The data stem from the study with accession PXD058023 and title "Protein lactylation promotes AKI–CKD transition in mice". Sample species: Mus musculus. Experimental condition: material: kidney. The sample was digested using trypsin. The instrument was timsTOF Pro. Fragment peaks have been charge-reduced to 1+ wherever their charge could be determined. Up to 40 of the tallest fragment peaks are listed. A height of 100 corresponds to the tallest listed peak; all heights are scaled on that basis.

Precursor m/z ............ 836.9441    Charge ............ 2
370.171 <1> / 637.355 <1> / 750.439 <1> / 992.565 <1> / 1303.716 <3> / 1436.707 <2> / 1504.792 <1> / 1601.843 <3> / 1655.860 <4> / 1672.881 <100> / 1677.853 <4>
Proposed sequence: APNSPDVLEIEFK(+86.04)K - 0.35
Precursor neutral mass: 1671.874 Da
Annotation: b4 (370.171), y4 (637.355), y5 (750.439), y7 (992.565), y10 (1303.716), y12 (1504.792), y13 (1601.843), parent (1672.881)